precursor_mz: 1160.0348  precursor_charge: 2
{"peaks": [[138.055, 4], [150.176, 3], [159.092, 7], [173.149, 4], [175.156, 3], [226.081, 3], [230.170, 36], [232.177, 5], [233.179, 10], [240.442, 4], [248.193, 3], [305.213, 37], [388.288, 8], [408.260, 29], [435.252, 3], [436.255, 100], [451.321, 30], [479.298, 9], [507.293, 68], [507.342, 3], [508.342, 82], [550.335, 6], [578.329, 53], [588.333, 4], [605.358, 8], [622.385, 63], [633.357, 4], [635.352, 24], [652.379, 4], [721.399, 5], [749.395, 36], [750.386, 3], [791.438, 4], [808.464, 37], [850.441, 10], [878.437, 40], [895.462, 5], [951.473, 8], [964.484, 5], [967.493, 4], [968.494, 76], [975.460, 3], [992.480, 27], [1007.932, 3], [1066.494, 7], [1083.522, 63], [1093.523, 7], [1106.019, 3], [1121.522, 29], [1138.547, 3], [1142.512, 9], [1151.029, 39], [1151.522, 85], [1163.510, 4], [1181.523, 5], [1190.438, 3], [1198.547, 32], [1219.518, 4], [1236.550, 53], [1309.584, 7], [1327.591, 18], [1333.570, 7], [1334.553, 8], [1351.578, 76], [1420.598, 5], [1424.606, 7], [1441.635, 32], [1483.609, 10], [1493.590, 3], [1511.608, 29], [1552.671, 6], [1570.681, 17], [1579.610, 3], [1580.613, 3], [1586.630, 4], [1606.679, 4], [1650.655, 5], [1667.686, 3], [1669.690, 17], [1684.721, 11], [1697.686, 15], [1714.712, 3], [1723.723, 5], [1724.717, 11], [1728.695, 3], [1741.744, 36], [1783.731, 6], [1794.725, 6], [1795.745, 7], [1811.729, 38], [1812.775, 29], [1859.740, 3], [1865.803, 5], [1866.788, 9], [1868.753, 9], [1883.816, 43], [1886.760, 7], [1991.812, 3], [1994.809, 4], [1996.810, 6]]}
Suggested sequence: (tmtpro)-MAAGNENEDDC(cam)WNGK(tmtpro)
Estimated confidence: very strong, 99%
Alternative assignments: none in contention
Precursor error: -0.1 ppm
Matched intensity: 89%
Protein: Glypican-4 (Gpc4, P51655)
Location: 413-427
Organism: Mus musculus
Stretches of unproven order: none
Assigned peaks:
- 436.255: b1
- 1151.522: parent-NH3++
- 508.342: y2
- 1351.578: b10
- 968.494: y5
- 507.293: b2
- 622.385: y3
- 1083.522: y6
- 578.329: b3
- 1236.550: b9
- 1883.816: y14
- 878.437: b6
- 1151.029: parent-H2O++
- 1811.729: b13
- 808.464: y4
- 305.213: cleaved tag
- 749.395: b5
- 1741.744: y12
- 1441.635: y9
- 1198.547: y7
- 451.321: y1
- 1812.775: y13
- 408.260: a1
- 1121.522: b8
- 1511.608: b11
- 992.480: b7
- 635.352: b4
- 1327.591: y8
- 1570.681: y10
- 1669.690: a12
- 1697.686: b12
- 1724.717: y12-NH3
- 1684.721: y11
- 1483.609: a11
- 850.441: a6
- 1868.753: b14
- 1866.788: y14-NH3
- 479.298: a2
- 605.358: y3-NH3
- 1334.553: b10-NH3
- 951.473: y5-NH3
- 1795.745: y13-NH3
- 1066.494: y6-NH3
- 1424.606: y9-NH3
- 1333.570: b10-H2O
- 1309.584: y8-H2O
- 159.092: imm W
- 1093.523: a8
- 550.335: a3
- 1783.731: a13
- 1552.671: y10-H2O
- 721.399: a5
- 1723.723: y12-H2O
- 1865.803: y14-H2O
- 964.484: a7
- 1181.523: y7-NH3
- 1219.518: b9-NH3
- 791.438: y4-NH3
- 1667.686: y11-NH3
- 975.460: b7-NH3
- 1493.590: b11-H2O

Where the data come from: Sample organism: Mus musculus. The sample: extract: streptavidin-enriched biotinylated proteins; fraction: fraction 3. The enzyme used for digestion was trypsin. The technique used to fragment the peptides was HCD.